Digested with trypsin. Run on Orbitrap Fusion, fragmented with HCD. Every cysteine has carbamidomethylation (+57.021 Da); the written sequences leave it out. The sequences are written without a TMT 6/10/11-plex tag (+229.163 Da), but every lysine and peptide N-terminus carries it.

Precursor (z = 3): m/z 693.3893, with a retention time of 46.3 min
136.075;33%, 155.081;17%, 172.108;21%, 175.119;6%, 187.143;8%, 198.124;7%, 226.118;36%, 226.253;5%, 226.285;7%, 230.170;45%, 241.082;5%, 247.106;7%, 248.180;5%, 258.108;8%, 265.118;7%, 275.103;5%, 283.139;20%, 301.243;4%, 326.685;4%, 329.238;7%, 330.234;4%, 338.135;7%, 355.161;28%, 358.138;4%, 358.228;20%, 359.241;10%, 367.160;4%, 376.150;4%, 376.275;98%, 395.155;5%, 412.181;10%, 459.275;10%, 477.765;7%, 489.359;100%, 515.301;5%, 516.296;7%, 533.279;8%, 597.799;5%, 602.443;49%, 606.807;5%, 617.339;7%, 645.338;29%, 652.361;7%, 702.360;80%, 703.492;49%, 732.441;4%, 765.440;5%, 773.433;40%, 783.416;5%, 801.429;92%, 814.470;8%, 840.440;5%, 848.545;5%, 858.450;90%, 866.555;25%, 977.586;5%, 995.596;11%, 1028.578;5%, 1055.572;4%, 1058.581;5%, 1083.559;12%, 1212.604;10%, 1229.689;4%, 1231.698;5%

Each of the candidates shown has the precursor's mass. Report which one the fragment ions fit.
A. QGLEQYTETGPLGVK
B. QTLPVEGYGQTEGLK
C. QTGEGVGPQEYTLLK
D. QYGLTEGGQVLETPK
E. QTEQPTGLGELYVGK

C, i.e. QTGEGVGPQEYTLLK. Matched b and y ions per candidate: 3 for A, 4 for B, 15 for C, 2 for D and 3 for E.

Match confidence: 99%
Ions assigned: y1 (376.275) | y2 (489.359) | y3 (602.443) | y4 (703.492) | y5 (866.555) | y6 (995.596) | b1 (358.228) | b2 (459.275) | b3 (516.296) | b4 (645.338) | b5 (702.360) | b6 (801.429) | b7 (858.450) | b9 (1083.559) | b10 (1212.604) | y5-H2O (848.545) | y6-H2O (977.586) | b6-H2O (783.416) | b7-H2O (840.440) | a1 (330.234) | a6 (773.433) | a9 (1055.572) | GP internal (155.081) | PQ-CO internal (198.124) | PQ internal (226.118) | YT-H2O internal (247.106) | QE internal (258.108) | YT internal (265.118) | GPQ internal (283.139) | PQE internal (355.161) | GPQE internal (412.181) | imm Y (136.075) | cleaved tag (230.170)